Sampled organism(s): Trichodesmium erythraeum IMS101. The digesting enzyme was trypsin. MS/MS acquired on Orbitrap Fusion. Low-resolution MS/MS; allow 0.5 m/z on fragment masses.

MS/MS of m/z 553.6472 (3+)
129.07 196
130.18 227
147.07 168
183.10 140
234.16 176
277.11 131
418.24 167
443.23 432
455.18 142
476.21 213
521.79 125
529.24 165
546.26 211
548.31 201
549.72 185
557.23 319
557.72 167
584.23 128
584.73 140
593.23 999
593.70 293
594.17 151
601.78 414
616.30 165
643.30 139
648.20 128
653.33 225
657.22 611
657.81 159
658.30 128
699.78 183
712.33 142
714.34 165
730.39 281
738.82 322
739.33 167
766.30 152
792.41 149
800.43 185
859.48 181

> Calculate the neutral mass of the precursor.
From (m/z − 1.00728) × 3 we get 1657.920 Da.

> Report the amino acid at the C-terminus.
That is lysine (K).

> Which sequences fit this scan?
KWQPIFEALQTAVK 0.99

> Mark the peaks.
m/z 147.07: y1
m/z 418.24: y4
m/z 546.26: y5
m/z 730.39: y7
m/z 859.48: y8
m/z 443.23: b3
m/z 653.33: b5
m/z 800.43: b6
m/z 557.23: b9++
m/z 129.07: y1-H2O
m/z 529.24: y5-NH3

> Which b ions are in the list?
b3, b5, b6 and b9.

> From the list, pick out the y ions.
y1, y4, y5, y7 and y8.

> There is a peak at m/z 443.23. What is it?
Peak at m/z 443.23, assigned b3: the first 3 residues (KWQ), charge 1+.

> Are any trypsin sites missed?
1, after K1.